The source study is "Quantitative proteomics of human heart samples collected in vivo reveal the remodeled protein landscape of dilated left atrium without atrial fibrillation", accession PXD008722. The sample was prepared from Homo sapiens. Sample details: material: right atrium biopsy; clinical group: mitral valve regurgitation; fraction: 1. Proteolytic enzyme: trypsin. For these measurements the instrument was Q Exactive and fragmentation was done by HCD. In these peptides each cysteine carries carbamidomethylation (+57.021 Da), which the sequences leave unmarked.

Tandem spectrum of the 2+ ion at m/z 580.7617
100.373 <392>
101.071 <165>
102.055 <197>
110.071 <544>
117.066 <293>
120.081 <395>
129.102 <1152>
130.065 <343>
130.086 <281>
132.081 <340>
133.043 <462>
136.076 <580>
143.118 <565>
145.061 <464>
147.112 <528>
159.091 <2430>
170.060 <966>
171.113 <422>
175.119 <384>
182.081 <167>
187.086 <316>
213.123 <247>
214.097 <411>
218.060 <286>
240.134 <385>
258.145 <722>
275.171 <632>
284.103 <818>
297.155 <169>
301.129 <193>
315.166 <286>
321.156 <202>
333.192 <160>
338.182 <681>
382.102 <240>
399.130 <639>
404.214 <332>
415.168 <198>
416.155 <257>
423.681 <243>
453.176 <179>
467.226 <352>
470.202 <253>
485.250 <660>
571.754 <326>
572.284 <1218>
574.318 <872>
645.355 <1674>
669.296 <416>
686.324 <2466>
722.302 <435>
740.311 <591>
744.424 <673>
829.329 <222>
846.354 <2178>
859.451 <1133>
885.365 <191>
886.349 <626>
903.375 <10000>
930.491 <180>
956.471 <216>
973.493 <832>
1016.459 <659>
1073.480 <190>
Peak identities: 182.08 is y1, 338.18 is y2, 485.25 is y3, 572.28 is y4, 686.32 is y5, 846.35 is y6, 423.68 is y6++, 903.38 is y7, 1016.46 is y8, 1073.48 is y9, 145.06 is b2, 258.15 is b3, 315.17 is b4, 321.16 is y2-NH3, 669.30 is y5-NH3, 829.33 is y6-NH3, 415.17 is y6-NH3++, 885.37 is y7-H2O, 886.35 is y7-NH3, 240.13 is b3-H2O, 297.16 is b4-H2O, 117.07 is a2, 571.75 is precursor-H2O++, 143.12 is internal GL-CO, 171.11 is internal GL, 218.06 is internal GC, 120.08 is immonium F, 133.04 is immonium C(cam), 136.08 is immonium Y
Ranked matches:
1. SGLGCNSFRY | almost certain
PTMs: only the fixed ones | Calculated mass: 1159.5080 Da | Precursor error: +0.7 ppm | Cleavages seen: 9 of 9 | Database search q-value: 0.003 | Source protein: Natriuretic peptides A (NPPA, P01160) | Residues: 142-151 | Precursor neutral mass: 1159.509 Da | Termini: one end was not made by the enzyme | Stretches of unproven order: none